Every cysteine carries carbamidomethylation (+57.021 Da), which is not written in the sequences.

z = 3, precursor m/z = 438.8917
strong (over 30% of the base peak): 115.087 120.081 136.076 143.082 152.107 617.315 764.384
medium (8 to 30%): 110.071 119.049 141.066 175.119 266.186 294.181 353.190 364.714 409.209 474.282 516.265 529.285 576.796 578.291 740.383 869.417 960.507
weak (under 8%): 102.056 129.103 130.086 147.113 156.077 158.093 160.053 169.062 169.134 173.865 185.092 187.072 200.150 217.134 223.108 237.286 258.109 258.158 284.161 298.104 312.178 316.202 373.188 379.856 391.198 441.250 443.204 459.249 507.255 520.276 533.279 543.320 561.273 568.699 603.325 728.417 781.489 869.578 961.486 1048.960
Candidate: AADPK[Crotonyl]FTGFHR, 0.99
Calculated monoisotopic mass: 1313.6517 Da
Precursor error: +1.2 ppm
Matched intensity: 51%
Bonds covered: 9 of 10
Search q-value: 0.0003
Observed mass: 1313.653 Da
Annotation: 175.119 [y1] | 312.178 [y2] | 459.249 [y3] | 516.265 [y4] | 617.315 [y5] | 764.384 [y6] | 960.507 [y7] | 529.285 [y8^2] | 353.190 [y8^3] | 143.082 [b2] | 258.109 [b3] | 158.093 [y1-NH3] | 520.276 [y8-H2O^2] | 391.198 [b7-H2O^2] | 115.087 [a2] | 187.072 [internal AD] | 266.186 [internal PK[Crotonyl]-CO] | 294.181 [internal PK[Crotonyl]] | 409.209 [internal DPK[Crotonyl]] | 441.250 [internal PK[Crotonyl]F] | 443.204 [internal TGFH] | 110.071 [imm H] | 120.081 [imm F]

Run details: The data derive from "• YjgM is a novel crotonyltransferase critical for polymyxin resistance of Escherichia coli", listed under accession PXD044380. The analysed material came from Escherichia coli. Cleavage enzyme: trypsin. Fragmentation was carried out by HCD, with Q Exactive as the instrument.